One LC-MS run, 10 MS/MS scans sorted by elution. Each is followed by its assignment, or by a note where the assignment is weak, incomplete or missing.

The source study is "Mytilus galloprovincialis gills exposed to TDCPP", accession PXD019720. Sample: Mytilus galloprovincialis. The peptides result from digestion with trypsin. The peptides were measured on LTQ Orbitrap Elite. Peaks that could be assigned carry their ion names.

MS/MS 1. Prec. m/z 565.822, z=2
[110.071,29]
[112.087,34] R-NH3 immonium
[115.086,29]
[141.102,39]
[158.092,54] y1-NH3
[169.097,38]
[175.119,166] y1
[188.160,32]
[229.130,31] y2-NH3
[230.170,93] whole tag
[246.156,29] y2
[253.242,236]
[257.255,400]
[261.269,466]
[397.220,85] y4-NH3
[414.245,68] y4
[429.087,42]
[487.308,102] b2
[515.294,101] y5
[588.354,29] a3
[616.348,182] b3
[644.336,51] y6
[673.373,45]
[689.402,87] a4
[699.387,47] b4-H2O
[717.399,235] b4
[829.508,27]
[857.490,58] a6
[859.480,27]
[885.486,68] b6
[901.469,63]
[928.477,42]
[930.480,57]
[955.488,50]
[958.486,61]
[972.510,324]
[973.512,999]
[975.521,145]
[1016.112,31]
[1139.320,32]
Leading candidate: [TMT6plex]-KEETPAAR
Estimated probability: 45%
Alternative assignments: K[TMT6plex]EETPAAR, probability 35%
Same sequence; the site is what is uncertain.

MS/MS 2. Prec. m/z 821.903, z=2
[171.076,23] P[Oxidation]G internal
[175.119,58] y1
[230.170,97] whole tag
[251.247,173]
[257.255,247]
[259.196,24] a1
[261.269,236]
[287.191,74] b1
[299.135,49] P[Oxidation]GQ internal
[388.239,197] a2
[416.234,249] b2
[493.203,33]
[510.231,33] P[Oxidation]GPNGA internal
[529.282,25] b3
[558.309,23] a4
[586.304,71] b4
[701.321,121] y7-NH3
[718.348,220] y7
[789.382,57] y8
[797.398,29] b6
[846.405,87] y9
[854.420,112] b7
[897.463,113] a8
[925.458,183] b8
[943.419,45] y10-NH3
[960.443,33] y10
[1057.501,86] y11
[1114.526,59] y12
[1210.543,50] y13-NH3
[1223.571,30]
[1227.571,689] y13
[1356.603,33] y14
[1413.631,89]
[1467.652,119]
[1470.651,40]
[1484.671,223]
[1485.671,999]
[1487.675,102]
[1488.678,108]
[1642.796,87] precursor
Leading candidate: [TMT6plex]-GEP[Oxidation]GPNGAP[Oxidation]GQSGTR
Estimated probability: 75%

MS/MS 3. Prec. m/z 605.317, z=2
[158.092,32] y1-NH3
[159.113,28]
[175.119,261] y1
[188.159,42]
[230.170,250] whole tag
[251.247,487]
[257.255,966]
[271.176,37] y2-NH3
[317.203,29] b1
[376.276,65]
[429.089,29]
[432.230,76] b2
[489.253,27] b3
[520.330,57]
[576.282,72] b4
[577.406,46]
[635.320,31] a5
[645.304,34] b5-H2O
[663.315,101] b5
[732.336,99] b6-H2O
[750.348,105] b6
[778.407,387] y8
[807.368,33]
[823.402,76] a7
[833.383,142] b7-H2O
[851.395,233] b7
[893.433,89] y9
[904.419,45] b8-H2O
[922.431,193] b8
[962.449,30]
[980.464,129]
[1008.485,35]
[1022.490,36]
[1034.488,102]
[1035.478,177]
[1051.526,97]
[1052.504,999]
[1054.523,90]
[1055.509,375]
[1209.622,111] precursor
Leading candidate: [TMT6plex]-SDGSSSTAIR
Estimated probability: 75%

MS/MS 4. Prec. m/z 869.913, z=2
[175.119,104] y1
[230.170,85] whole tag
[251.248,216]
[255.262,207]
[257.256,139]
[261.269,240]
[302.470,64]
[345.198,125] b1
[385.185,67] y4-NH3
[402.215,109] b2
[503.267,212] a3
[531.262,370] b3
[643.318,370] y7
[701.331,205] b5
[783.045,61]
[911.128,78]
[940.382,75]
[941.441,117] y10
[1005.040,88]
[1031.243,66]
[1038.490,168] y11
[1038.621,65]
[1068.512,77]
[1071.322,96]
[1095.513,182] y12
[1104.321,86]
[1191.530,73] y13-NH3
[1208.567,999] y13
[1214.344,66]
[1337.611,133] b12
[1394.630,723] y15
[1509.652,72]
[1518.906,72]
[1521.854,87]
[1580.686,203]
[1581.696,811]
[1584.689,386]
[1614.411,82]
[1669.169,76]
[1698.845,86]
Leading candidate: [TMT6plex]-DGEP[Oxidation]GPP[Oxidation]GQPGSP[Oxidation]GGR
Estimated probability: 70%

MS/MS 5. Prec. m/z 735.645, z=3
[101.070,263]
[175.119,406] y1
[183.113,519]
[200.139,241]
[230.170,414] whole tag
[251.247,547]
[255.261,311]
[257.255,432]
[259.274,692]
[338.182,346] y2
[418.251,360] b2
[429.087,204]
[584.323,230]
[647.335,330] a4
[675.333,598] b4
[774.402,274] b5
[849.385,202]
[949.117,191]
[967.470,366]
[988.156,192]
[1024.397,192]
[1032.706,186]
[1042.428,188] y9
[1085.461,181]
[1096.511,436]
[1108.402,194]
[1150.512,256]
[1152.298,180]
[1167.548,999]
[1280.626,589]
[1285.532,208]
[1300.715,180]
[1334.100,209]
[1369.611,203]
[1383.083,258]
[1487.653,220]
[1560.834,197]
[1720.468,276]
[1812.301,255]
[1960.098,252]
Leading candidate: [TMT6plex]-TSPC[Carbamidomethyl]VNC[Carbamidomethyl]N[Deamidated]GGTC[Carbamidomethyl]VDDYR
Estimated probability: 65%
Alternative assignments: [TMT6plex]-TSPC[Carbamidomethyl]VN[Deamidated]C[Carbamidomethyl]NGGTC[Carbamidomethyl]VDDYR, probability 10%

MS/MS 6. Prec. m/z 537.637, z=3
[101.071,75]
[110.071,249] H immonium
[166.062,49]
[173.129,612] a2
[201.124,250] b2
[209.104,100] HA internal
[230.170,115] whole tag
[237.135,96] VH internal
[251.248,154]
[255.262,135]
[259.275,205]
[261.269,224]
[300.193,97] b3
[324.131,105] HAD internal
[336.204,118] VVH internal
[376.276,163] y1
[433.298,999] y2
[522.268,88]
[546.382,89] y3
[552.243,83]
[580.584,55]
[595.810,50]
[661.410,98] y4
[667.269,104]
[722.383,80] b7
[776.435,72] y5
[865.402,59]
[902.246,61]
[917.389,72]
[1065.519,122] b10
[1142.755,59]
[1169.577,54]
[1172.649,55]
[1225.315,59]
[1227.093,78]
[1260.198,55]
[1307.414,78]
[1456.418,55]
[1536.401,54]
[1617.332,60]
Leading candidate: TVVVHADIDDLGK[TMT6plex]
Estimated probability: 99%
Molecular formula: C68[13C]4H120N17[15N]O23 | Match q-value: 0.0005

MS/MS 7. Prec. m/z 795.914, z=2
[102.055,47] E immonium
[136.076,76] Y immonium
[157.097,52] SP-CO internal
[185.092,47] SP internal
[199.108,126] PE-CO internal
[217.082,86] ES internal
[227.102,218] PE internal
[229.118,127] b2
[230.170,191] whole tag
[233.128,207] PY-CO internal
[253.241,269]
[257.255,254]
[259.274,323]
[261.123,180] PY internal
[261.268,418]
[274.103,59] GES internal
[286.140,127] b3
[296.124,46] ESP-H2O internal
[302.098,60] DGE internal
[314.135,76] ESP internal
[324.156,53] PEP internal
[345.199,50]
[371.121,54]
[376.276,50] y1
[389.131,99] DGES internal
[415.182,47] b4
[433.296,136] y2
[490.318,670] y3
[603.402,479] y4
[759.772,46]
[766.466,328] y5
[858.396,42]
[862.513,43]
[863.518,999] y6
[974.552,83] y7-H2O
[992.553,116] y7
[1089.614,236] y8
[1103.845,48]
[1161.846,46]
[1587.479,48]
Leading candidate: IDGESPEPYLGGK[TMT6plex]
Estimated probability: 99%
Molecular formula: C68[13C]4H112N15[15N]O24 | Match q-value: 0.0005 | From protein: Uncharacterized protein (MGAL_10B029100, A0A8B6DM52)

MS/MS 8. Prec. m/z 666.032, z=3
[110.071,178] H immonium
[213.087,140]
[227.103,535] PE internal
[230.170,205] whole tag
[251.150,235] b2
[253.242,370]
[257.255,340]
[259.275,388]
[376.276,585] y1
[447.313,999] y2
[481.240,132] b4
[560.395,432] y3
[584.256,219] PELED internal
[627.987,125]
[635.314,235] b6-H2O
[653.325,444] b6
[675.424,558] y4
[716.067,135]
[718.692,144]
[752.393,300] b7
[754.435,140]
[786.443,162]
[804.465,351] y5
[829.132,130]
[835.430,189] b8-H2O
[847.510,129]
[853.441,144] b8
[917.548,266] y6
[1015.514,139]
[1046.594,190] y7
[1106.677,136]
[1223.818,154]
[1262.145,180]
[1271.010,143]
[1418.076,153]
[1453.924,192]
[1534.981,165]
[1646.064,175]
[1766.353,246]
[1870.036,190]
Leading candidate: IHTETAVTPELEDLAK[TMT6plex]
Estimated probability: 99%
Molecular formula: C85[13C]4H147N20[15N]O30 | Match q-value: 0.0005 | From protein: F-box protein 36 (MGAL_10B004627, A0A8B6GJP2)

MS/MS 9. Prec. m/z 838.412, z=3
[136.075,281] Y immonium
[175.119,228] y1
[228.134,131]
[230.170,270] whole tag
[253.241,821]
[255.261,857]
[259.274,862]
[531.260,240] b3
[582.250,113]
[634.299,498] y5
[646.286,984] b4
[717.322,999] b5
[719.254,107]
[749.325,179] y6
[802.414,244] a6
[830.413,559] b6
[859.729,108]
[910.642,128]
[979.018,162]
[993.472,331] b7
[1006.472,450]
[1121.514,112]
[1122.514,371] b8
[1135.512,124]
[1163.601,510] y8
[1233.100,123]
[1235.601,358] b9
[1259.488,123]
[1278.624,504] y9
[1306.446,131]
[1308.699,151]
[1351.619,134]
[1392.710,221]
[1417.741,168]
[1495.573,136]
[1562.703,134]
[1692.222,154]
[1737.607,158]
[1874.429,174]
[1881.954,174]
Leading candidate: [TMT6plex]-DADDAIYELN[Deamidated]GK[TMT6plex]DLC[Carbamidomethyl]GER
Estimated probability: 90%
Molecular formula: C100[13C]8H171N25[15N]2O39S

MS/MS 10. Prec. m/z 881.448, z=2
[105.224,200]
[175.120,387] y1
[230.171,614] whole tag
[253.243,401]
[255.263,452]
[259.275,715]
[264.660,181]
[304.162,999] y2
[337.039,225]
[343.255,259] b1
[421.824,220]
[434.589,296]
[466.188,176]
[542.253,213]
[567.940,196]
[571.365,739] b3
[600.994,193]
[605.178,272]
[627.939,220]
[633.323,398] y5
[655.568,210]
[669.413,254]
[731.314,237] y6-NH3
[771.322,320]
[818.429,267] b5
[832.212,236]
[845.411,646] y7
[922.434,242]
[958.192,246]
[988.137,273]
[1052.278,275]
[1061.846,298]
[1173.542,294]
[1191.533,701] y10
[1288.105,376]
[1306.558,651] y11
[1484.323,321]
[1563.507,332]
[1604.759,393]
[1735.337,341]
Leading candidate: [TMT6plex]-LIN[Deamidated]C[Carbamidomethyl]SVPDTIDER
Estimated probability: 99%
Molecular formula: C71[13C]4H125N18[15N]O27S | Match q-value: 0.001 | From protein: Plastin-3 (MGAL_10B016256, A0A8B6C763)